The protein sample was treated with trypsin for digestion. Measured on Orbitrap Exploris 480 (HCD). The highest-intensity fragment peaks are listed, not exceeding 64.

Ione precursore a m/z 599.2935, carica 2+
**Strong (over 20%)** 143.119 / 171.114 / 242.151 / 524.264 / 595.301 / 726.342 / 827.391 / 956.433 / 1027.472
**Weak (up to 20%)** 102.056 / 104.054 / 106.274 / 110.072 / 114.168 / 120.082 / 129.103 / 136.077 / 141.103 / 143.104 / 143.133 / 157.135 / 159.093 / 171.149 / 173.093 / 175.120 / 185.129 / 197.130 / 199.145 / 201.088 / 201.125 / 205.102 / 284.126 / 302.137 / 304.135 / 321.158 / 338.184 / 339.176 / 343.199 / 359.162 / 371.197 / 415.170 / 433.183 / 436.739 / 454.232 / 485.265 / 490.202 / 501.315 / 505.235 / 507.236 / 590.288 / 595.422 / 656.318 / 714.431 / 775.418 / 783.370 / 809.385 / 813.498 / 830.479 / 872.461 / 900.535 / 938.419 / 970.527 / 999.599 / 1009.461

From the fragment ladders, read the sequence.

With m/z 599.2935 and charge 2+, the precursor has a neutral mass of 1196.572 Da.

y ions read from the C-terminal end; the starting point is water plus a proton (19.018):
y1 175.120: +156.102 = R
y2 338.184: +163.064 = Y
y3 524.264: +186.080 = W
y4 595.301: +71.037 = A
y5 726.342: +131.041 = M
y6 827.391: +101.049 = T
y7 956.433: +129.042 = E
y8 1027.472: +71.039 = A
Delta (MH+ - last y): 170.11 = a gap (could be A + V, or G + L/I, in either order)

Beginning at a proton (1.007), read the b ions from the N-terminus:
b2 171.114: +170.107 = a gap (could be A + V, or G + L/I, in either order)
b3 242.151: +71.037 = A
b4 371.197: +129.046 = E

That gives {170.107}AETMAWYR; these steps do not settle the rest.

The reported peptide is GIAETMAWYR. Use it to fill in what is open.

170.107: GI, 170.106 by calculation
Whole peptide: calculated 1196.565 Da, measured 1196.572.

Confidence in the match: very high
Fragment ions:
m/z 102.056: E immonium
m/z 104.054: M immonium
m/z 136.077: Y immonium
m/z 143.119: a2
m/z 157.135: internal IA-CO
m/z 159.093: W immonium
m/z 171.114: b2
m/z 173.093: internal AE-CO
m/z 175.120: y1
m/z 185.129: internal IA
m/z 201.088: internal AE
m/z 242.151: b3
m/z 284.126: internal AET-H2O
m/z 302.137: internal AET
m/z 304.135: internal TMA
m/z 321.158: y2-NH3
m/z 338.184: y2
m/z 343.199: a4
m/z 371.197: b4
m/z 454.232: b5-H2O
m/z 505.235: y8-H2O(2+)
m/z 507.236: y3-NH3
m/z 524.264: y3
m/z 590.288: precursor-H2O(2+)
m/z 595.301: y4
m/z 726.342: y5
m/z 809.385: y6-H2O
m/z 827.391: y6
m/z 938.419: y7-H2O
m/z 956.433: y7
m/z 1009.461: y8-H2O
m/z 1027.472: y8